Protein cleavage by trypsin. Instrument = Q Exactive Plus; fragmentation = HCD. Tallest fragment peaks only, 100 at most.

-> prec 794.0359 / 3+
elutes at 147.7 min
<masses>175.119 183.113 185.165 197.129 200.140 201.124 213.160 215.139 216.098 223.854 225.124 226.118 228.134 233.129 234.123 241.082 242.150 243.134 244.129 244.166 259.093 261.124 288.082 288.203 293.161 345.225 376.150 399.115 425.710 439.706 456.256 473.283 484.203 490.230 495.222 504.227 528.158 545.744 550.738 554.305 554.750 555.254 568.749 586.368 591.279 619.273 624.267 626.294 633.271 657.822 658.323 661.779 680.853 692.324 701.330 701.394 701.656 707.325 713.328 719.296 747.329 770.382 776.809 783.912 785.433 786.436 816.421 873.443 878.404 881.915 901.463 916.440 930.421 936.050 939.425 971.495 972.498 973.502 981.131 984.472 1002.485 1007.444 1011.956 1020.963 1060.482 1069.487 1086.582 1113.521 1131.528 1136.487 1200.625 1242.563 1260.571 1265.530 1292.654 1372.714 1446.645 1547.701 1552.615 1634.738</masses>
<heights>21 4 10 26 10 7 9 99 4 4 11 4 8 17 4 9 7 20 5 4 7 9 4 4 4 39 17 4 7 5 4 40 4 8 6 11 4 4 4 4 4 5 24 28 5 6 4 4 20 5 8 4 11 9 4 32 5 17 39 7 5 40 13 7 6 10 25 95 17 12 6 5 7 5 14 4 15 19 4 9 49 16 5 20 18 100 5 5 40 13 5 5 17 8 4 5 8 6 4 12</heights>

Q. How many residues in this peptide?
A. Number of residues: 20.

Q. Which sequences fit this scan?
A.
#1 ELPYDKSTWEEEGDDIQGLR | almost certain

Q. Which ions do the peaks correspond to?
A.
175.119  y1
215.139  a2
225.124  b2-H2O
233.129  int. PY-CO
241.082  int. EE-H2O
242.150  int. IQ
243.134  b2
244.129  int. DK
259.093  int. EE
261.124  int. PY
288.082  int. GDD
288.203  y2
345.225  y3
376.150  int. PYD
456.256  y4-NH3
473.283  y4
586.368  y5
591.279  int. PYDKS
692.324  int. PYDKST
701.394  y6
713.328  y18^3+
816.421  y7
873.443  y8
881.915  y15^2+
916.440  b8-H2O
930.421  y16-H2O^2+
939.425  y16^2+
984.472  y9-H2O
1002.485  y9
1011.956  y17-H2O^2+
1020.963  y17^2+
1060.482  y18-H2O^2+
1069.487  y18^2+
1113.521  y10-H2O
1131.528  y10
1242.563  y11-H2O
1260.571  y11
1446.645  y12
1547.701  y13
1634.738  y14